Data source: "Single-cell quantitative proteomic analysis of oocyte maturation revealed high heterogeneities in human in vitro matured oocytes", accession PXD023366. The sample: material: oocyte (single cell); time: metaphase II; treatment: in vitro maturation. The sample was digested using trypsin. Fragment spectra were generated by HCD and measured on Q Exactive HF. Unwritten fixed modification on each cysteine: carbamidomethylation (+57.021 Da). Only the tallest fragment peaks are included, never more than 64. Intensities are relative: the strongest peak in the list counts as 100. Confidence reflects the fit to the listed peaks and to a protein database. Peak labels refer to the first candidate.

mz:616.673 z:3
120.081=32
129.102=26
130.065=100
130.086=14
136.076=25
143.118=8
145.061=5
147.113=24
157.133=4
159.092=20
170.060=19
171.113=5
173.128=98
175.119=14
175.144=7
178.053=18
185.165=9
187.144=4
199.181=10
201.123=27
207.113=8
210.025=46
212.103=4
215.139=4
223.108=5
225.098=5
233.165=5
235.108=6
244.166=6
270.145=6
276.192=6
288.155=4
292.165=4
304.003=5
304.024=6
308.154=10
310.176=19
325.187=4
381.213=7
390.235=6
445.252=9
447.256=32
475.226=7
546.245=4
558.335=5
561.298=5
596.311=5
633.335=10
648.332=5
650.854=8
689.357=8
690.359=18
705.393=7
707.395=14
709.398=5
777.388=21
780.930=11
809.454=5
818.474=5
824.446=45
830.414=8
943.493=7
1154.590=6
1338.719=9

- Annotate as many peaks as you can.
  120.081 [Imm-F], 129.102 [y1-H2O], 130.086 [y1-NH3], 136.076 [Imm-Y], 147.113 [y1], 173.128 [a2], 201.123 [b2], 270.145 [b3-H2O], 288.155 [b3], 292.165 [y2-H2O], 310.176 [y2], 325.187 [int(LPN)], 381.213 [y3], 650.854 [y11++], 705.393 [y6], 707.395 [y12++], 780.930 [y13++], 818.474 [y7], 824.446 [y14++]

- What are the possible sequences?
  SLSFLNRPDLPNLAYK
Confidence: near certain, 99%
Close rivals: none found

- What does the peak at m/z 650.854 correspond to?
  At m/z 650.854: y11++, corresponding to the last 11 residues (NRPDLPNLAYK), charge 2+.

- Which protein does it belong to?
  Palmitoyl-protein thioesterase ABHD10, mitochondrial (ABHD10, Q9NUJ1), residues 54 to 69.